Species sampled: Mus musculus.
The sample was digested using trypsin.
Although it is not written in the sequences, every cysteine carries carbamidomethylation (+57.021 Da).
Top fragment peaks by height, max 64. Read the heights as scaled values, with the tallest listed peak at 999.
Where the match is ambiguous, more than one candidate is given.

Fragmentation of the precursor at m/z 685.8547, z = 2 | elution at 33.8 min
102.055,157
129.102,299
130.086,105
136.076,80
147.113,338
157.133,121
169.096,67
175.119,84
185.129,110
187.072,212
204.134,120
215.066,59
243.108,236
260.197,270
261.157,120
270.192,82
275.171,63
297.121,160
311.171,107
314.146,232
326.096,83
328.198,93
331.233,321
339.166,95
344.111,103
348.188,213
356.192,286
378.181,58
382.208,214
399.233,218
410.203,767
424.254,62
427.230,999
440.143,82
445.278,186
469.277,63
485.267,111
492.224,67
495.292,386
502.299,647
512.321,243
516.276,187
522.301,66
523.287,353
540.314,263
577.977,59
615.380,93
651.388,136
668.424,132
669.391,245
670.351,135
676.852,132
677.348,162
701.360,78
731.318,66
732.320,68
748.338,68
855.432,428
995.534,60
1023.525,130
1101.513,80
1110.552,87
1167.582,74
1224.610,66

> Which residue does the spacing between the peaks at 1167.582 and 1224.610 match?
The gap comes to 57.028. The residue that fits is glycine (G), residue mass 57.021.

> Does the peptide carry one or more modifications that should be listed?
Nope.

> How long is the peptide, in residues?
Its length is 14 residues.

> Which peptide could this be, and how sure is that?
RIPSTDANPASGGK
Certainty: firm

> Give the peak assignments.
{"855.432": "b8", "147.113": "y1", "129.102": "y1-H2O", "348.188": "y4", "516.276": "y6", "677.348": "precursor-NH3++", "670.351": "b6", "676.852": "precursor-H2O++", "1023.525": "b10", "204.134": "y2", "261.157": "y3", "130.086": "y1-NH3", "1110.552": "b11", "270.192": "b2", "1101.513": "y12", "701.360": "y8", "1167.582": "b12", "1224.610": "b13", "995.534": "a10"}

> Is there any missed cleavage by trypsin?
No cut occurred after R1, so the count is 1.

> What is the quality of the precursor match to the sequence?
Taking 685.8548 as the calculated m/z, the error equals -0.1 ppm.